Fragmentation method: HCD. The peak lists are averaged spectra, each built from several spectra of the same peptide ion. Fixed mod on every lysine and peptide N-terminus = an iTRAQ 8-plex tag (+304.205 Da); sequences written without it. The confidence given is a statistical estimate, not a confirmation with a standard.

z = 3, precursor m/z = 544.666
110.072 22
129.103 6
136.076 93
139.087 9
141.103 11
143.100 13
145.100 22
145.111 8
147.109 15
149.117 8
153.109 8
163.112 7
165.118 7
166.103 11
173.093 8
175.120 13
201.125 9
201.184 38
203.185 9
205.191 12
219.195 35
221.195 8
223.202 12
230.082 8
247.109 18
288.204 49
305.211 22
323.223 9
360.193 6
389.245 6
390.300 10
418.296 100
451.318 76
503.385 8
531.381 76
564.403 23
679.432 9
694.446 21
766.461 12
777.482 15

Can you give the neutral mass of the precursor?
It is 1630.976 Da, since (m/z − 1.00728) × 3 gives that value.

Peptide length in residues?
It contains 9 residues.

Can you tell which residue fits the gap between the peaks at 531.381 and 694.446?
Spacing 163.065 -> tyrosine (Y), residue mass 163.063.

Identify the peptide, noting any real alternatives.
#1 LIYTASDLK: high

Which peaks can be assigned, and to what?
136.076: immonium Y, 145.100: TA-CO internal, 173.093: TA internal, 305.211: intact tag, 390.300: a1, 418.296: b1, 451.318: y1, 503.385: a2, 531.381: b2, 564.403: y2, 679.432: y3, 694.446: b3, 766.461: y4, 777.482: b4-H2O

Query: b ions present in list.
b1, b2 and b3.

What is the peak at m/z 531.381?
It is b2 at m/z 531.381: the first 2 residues (LI), charge 1+.

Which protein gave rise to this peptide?
3-hydroxydecanoyl-[acyl-carrier-protein] dehydratase (fabA, P0A6Q3), residues 154 to 162.